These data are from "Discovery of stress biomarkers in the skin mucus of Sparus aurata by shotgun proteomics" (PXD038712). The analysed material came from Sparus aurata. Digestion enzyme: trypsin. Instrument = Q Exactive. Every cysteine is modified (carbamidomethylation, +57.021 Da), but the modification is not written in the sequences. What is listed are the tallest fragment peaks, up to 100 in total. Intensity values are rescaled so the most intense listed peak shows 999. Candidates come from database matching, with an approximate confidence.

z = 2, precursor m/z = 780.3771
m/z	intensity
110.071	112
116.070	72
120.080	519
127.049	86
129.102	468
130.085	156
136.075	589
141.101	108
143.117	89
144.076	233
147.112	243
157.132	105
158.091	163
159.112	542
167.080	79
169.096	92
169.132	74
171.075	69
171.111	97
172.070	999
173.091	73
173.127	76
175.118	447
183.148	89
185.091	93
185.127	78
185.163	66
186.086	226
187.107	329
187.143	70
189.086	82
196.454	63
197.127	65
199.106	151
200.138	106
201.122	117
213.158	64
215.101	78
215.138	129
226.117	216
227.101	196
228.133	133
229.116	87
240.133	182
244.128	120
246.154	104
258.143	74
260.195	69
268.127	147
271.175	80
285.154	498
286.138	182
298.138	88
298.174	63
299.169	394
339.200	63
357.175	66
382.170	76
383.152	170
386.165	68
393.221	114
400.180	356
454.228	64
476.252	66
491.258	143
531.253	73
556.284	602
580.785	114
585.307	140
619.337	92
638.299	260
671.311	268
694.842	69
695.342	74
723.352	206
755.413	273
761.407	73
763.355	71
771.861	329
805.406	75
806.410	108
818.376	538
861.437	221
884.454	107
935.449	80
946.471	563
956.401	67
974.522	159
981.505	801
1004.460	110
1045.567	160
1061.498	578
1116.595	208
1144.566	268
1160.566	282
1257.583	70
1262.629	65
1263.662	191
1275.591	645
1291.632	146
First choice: NGIDVDKFDYFAR
Posterior probability: 0.99
Close rivals: none close
Chemical formula: C71H102N18O22 | Calculated mass: 1558.7416 Da | Bonds covered: 12 of 12
Fragment ions: 175.12 is y1, 246.15 is y2, 393.22 is y3, 556.28 is y4, 671.31 is y5, 818.38 is y6, 946.47 is y7, 1061.50 is y8, 531.25 is y8²⁺, 1160.57 is y9, 580.79 is y9²⁺, 1275.59 is y10, 638.30 is y10²⁺, 694.84 is y11²⁺, 723.35 is y12²⁺, 172.07 is b2, 285.15 is b3, 400.18 is b4, 1004.46 is b9, 158.09 is y1-NH3, 1257.58 is y10-H2O, 268.13 is b3-NH3, 382.17 is b4-H2O, 383.15 is b4-NH3, 144.08 is a2, 771.86 is parent-NH3²⁺, 143.12 is int(GI-CO), 171.11 is int(GI), 187.11 is int(DV-CO), 201.12 is int(ID-CO), 215.10 is int(DV), 229.12 is int(ID), 244.13 is int(DK), 286.14 is int(GID), 120.08 is immonium F, 136.08 is immonium Y, 695.34 is y11²⁺ iso1